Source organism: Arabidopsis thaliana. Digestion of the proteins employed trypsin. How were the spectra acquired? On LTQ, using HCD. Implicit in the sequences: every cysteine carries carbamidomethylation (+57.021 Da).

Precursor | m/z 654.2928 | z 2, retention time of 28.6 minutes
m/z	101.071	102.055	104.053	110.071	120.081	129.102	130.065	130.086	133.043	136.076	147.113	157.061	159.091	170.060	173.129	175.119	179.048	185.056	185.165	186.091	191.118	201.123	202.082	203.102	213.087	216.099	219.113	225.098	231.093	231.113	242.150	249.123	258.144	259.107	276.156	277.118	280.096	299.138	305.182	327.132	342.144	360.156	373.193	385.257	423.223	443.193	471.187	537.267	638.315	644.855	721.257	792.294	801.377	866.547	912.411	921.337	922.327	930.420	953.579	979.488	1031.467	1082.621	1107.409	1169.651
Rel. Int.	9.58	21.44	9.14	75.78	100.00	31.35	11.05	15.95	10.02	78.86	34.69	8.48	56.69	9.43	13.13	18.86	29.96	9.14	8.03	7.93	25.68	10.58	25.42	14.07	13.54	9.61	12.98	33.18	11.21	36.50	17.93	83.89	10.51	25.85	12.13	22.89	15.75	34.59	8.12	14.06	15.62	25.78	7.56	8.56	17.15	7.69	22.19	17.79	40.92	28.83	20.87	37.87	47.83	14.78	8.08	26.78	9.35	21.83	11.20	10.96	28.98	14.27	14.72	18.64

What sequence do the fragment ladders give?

The precursor appears at m/z 654.2928 with charge 2+; its neutral mass is 1306.571 Da.

Starting from water plus a proton (19.018), the y series reads from the C-terminus:
y1 147.113: +128.095 = K
y2 276.156: +129.043 = E
y3 423.223: +147.067 = F
y4 537.267: +114.044 = N
y5 638.315: +101.048 = T
y6 801.377: +163.062 = Y
y7 930.420: +129.043 = E
y8 1031.467: +101.047 = T
MH+ minus the last y ion: 276.11 = possibly E + F

Together the steps give [276.11]TEYTNFEK, with each open stretch written as its mass.

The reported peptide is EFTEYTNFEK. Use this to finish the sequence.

276.11: EF, 276.111 by calculation
Peptide mass: 1306.572 Da (calculated).

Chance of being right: 99%
Fragment matches:
147.11,y1
276.16,y2
423.22,y3
537.27,y4
638.32,y5
801.38,y6
930.42,y7
1031.47,y8
277.12,b2
129.10,y1-H2O
130.09,y1-NH3
258.14,y2-H2O
912.41,y7-H2O
259.11,b2-H2O
360.16,b3-H2O
102.06,a1
249.12,a2
216.10,int. TN
120.08,immonium F
136.08,immonium Y